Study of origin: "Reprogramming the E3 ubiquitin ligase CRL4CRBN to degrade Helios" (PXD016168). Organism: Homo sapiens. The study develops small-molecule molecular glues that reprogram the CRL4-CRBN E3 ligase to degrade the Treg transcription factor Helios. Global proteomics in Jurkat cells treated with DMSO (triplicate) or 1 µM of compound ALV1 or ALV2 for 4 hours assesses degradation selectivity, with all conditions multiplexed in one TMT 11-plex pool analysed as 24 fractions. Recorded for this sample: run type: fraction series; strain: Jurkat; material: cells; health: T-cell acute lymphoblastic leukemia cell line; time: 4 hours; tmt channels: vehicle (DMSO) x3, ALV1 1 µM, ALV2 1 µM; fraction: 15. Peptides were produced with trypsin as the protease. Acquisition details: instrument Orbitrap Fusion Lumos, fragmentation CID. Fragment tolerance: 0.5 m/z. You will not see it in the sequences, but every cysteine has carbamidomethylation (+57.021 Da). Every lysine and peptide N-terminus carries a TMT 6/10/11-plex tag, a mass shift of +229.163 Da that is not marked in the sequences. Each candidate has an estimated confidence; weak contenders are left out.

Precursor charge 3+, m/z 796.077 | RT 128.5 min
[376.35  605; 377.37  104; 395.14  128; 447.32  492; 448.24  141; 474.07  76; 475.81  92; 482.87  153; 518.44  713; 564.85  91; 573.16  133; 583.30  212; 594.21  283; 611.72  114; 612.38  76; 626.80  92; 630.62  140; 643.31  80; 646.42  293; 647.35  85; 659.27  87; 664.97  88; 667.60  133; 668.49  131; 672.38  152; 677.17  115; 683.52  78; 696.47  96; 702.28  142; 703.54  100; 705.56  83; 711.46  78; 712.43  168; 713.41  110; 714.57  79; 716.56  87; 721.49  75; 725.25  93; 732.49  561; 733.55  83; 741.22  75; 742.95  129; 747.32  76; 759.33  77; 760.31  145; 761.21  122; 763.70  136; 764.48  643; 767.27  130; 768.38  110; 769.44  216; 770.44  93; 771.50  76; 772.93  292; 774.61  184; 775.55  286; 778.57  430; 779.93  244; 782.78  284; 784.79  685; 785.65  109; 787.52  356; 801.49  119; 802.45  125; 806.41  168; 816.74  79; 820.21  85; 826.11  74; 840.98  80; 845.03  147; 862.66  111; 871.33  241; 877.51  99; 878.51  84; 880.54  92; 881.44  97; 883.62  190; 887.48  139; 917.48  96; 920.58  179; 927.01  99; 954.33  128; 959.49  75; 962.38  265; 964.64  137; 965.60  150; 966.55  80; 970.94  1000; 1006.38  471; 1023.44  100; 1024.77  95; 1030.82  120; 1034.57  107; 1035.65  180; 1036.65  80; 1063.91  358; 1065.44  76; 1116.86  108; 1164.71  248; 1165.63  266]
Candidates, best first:
  LMVVEYAESTNNCQAAK 0.99
Mods: only the fixed ones
Elemental formula: C96[13C]8H170N24[15N]2O33S2
Calculated mass: 2385.2074 Da
Matched intensity: 29%
Source protein: Pogo transposable element with KRAB domain (POGK, Q9P215)
Position in protein: 206-222
Precursor neutral mass: 2385.209 Da
Residues the ladder does not order: L1-E5, S9-T10
Annotation:
mz,ion
376.35,y1
447.32,y2
518.44,y3
646.42,y4
806.41,y5
920.58,y6
1034.57,y7
801.49,b5
964.64,b6
1035.65,b7
1164.71,b8
970.94,b15++
1006.38,b16++
377.37,y1 iso1
448.24,y2 iso1
647.35,y4 iso1
1036.65,b7 iso1